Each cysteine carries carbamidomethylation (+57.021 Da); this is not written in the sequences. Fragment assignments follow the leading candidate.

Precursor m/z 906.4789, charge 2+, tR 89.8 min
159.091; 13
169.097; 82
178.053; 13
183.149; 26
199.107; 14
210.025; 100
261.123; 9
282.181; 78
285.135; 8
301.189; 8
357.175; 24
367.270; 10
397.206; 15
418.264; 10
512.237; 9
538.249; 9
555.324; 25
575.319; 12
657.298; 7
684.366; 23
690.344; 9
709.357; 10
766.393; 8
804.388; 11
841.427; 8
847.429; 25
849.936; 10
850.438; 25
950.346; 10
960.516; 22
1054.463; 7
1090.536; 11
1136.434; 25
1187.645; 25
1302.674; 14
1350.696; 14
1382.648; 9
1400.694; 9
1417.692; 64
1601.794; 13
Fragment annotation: 418.264 y4 | 555.324 y5 +H | 684.366 y6 +E | 847.429 y7 +Y | 960.516 y8 +L | 1187.645 y10 +LN | 1302.674 y11 +D | 1417.692 y12 +N[Deamidated] | 709.357 y12^2 | 849.936 y15^2 +PAI | 282.181 b3 +IPA | 841.427 y15-NH3^2 | 183.149 a2 | 169.097 int PA | 397.206 int PAIN[Deamidated] | 512.237 int PAIN[Deamidated]D
Peptide: IPAIN[Deamidated]DLNLYEHTGLK
How sure: 99%
Theoretical neutral mass: 1810.9465 Da; Mass error: -1.8 ppm; Matched intensity: 54%; Neutral mass: 1810.943 Da

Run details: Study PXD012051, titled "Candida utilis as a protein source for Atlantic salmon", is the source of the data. The sample was prepared from Salmo salar. The sample was digested using trypsin. The mass spectrometer was Q Exactive.